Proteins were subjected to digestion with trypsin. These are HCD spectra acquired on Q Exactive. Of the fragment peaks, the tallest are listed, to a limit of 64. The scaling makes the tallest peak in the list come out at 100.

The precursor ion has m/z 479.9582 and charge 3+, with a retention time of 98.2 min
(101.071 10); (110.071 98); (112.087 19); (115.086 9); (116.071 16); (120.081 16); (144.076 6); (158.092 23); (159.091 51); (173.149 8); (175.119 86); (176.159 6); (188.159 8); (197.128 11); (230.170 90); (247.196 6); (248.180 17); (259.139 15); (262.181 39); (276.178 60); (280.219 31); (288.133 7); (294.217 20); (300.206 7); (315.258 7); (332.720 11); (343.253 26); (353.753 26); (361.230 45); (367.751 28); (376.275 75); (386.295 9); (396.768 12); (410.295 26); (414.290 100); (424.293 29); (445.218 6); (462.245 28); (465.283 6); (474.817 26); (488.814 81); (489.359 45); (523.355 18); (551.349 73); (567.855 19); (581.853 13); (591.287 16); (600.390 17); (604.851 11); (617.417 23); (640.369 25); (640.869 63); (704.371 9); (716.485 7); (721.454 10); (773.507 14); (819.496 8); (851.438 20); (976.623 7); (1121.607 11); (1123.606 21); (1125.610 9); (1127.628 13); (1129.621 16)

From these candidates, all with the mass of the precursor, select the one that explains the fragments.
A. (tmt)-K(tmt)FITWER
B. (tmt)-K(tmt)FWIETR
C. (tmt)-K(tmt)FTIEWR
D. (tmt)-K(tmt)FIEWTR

The answer is D.

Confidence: 0.99
What each peak is:
* 230.17 = cleaved tag
* 175.12 = y1+
* 488.81 = b4++
* 159.09 = imm W
* 424.29 = b3++
* 462.25 = y3+
* 367.75 = b2++
* 158.09 = y1-NH3+
* 294.22 = b1++
* 851.44 = y6+
* 112.09 = imm R-NH3
* 120.08 = imm F
* 591.29 = y4+
* 259.14 = y2-NH3+
* 581.85 = b5++
* 704.37 = y5+
* 716.49 = b2-H2O+
* 976.62 = b4+
* 445.22 = y3-NH3+
Probable second peptide in the scan: (tmt)-LAHLGVQIK(tmt), charge 3, m/z 479.65; its peaks: y1+ 376.28, b2+ 414.29, y2+ 489.36, b3+ 551.35, y3+ 617.42, b5+ 721.45, y5+ 773.51